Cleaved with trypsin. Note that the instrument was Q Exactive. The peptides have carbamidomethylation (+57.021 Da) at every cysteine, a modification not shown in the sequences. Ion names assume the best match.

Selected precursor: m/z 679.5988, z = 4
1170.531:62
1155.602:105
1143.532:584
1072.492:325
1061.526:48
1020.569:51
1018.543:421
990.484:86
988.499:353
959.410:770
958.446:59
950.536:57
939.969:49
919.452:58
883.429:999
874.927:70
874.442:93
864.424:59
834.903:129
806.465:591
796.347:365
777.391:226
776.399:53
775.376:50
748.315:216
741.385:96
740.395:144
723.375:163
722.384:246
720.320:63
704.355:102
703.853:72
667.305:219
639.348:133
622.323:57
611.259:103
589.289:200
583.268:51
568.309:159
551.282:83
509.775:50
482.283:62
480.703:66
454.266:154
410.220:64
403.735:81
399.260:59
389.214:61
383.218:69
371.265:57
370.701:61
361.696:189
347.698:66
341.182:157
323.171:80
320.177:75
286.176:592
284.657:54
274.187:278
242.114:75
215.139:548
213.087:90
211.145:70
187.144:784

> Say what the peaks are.
* 211.145 = int PL
* 213.087 = int PD
* 242.114 = b3
* 323.171 = b4-H2O
* 341.182 = b4
* 383.218 = y3
* 403.735 = y7²⁺
* 454.266 = b5
* 482.283 = y4
* 509.775 = y9²⁺
* 551.282 = b6-NH3
* 568.309 = b6
* 589.289 = y16³⁺
* 611.259 = int PDFGGH
* 622.323 = b7-NH3
* 639.348 = b7
* 703.853 = y13²⁺
* 704.355 = y13²⁺+i
* 722.384 = b8-H2O
* 740.395 = b8
* 777.391 = y14²⁺
* 806.465 = y7
* 834.903 = y15²⁺
* 883.429 = y16²⁺
* 939.969 = y17²⁺
* 950.536 = b10
* 988.499 = y18²⁺
* 1018.543 = y9
* 1155.602 = y10

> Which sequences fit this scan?
PGSVINATPLPDFGGHHPDPNLVHAR - 99%

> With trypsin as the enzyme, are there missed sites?
No missed sites.